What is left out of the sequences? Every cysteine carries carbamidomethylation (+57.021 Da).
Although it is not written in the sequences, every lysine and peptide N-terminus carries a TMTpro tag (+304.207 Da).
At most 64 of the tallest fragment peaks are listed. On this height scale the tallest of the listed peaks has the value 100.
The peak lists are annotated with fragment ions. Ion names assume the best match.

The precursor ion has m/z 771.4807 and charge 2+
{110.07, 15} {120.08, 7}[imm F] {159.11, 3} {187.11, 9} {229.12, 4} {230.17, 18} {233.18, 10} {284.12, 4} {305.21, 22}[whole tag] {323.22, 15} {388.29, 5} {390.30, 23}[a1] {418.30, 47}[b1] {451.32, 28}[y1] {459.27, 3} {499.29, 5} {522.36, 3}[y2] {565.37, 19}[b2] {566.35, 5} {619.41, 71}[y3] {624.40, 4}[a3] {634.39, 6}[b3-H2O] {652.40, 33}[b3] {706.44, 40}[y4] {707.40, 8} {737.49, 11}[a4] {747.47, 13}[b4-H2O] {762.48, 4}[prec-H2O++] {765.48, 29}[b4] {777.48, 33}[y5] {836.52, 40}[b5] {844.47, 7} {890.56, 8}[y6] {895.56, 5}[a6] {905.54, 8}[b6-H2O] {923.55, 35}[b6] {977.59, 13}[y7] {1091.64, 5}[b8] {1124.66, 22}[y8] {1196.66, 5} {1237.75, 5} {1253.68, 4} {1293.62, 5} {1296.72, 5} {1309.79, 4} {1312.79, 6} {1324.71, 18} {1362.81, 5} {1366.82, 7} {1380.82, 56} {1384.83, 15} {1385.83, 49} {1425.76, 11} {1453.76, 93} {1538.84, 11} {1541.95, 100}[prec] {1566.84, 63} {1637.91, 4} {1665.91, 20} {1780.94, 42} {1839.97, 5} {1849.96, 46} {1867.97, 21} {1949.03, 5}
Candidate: IFSIASPAK
How sure: 0.99
Modifications: only the fixed ones
Molecular formula: C60[13C]14H122N12[15N]4O18
Bonds covered: 8 of 8
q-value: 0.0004
Taxon: Rattus norvegicus

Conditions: The sample material stems from Rattus norvegicus. Experimental condition: material: hippocampus; time: young adult (8 weeks old at start); tmt mix: ethanol gavage and water gavage rats; fraction: 1. enzyme=trypsin. For these measurements the instrument was Q Exactive HF.